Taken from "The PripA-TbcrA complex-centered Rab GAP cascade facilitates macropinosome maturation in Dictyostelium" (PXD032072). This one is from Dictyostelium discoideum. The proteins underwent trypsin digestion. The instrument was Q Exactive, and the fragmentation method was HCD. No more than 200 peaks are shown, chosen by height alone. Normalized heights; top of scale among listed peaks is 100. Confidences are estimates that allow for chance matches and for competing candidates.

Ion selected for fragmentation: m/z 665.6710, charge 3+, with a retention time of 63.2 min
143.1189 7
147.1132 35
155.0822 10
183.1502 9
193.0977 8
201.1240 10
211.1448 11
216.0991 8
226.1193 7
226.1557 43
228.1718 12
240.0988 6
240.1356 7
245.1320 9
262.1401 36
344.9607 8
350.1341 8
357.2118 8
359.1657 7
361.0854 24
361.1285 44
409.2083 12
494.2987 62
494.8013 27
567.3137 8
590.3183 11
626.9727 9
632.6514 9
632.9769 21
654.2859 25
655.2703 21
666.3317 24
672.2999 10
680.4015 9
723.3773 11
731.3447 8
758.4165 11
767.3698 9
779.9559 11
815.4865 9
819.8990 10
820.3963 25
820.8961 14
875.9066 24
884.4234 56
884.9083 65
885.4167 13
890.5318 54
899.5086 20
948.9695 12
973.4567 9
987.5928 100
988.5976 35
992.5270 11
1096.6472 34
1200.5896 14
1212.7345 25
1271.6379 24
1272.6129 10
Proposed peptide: VKEGYFANIDINSLFDK, carrying a sodium ion in place of a proton (+21.982 Da) at an undetermined site - 90%
Protein: PH domain-containing protein DDB_G0275795 (DDB_G0275795, Q1ZXL0)
Residues: 770-786
Marked peaks:
| m/z | ion |
|---|---|
| 147.1132 | y_1 |
| 211.1448 | b_2-NH3 |
| 228.1718 | b_2 |
| 262.1401 | y_2 |
| 350.1341 | EGY internal |
| 357.2118 | b_3 |
| 409.2083 | y_3 |
| 723.3773 | y_6 |
| 819.8990 | y_14^2 |
| 875.9066 | y_15-NH3^2 |
| 884.4234 | y_15^2 |
| 973.4567 | y_8 |
| 1200.5896 | y_10 |
| 1271.6379 | y_11 |
| 1272.6129 | b_11 |